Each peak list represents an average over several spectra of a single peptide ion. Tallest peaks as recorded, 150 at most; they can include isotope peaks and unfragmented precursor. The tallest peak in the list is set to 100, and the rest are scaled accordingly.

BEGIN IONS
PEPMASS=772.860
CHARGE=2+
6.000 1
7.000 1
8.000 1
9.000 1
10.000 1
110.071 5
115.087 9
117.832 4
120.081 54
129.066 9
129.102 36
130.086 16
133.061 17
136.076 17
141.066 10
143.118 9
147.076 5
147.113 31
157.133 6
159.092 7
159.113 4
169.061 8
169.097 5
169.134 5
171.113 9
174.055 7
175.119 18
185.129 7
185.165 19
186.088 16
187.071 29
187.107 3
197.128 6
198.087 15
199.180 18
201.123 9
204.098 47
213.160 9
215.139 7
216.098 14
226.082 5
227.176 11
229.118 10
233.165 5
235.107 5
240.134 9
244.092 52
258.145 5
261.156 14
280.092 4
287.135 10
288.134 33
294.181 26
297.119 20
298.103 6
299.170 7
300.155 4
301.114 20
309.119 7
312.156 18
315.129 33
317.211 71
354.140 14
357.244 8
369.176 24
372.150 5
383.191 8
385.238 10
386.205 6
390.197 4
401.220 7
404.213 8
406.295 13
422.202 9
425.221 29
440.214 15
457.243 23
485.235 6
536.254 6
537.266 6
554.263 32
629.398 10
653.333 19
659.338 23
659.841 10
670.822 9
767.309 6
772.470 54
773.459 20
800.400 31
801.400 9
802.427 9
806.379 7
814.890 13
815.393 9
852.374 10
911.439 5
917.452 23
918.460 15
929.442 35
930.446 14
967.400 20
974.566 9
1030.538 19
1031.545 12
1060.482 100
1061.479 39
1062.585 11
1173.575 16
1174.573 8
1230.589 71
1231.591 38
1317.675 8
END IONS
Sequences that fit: {"AN(deam)QGIMEFVEMFK": 0.99}
Monoisotopic mass: 1543.7051 Da
Backbone bonds with an ion: 11 of 12
Source protein: Serine/threonine kinase YeaG (yeaG, P0ACY3)
Location: 254-266
Species: Escherichia coli
Stretches of unproven order: A1-N2
Marked peaks: 120.081 -> immonium F; 129.102 -> y1-H2O; 130.086 -> y1-NH3; 147.113 -> y1; 169.061 -> b2-H2O; 187.071 -> b2; 287.135 -> a3; 294.181 -> y2; 297.119 -> b3-H2O; 298.103 -> b3-NH3; 299.170 -> int QGI; 301.114 -> int N(deam)QG; 315.129 -> b3; 354.140 -> b4-H2O; 372.150 -> b4; 425.221 -> y3; 457.243 -> a5; 485.235 -> b5; 536.254 -> y4-H2O; 554.263 -> y4; 653.333 -> y5; 670.822 -> y11-H2O++; 800.400 -> y6; 801.400 -> y6 M+1; 911.439 -> y7-H2O; 929.442 -> y7; 930.446 -> y7 M+1; 1060.482 -> y8; 1061.479 -> y8 M+1; 1173.575 -> y9; 1174.573 -> y9 M+1; 1230.589 -> y10; 1231.591 -> y10 M+1

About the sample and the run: Organism(s): Escherichia coli. Fragmentation method: HCD.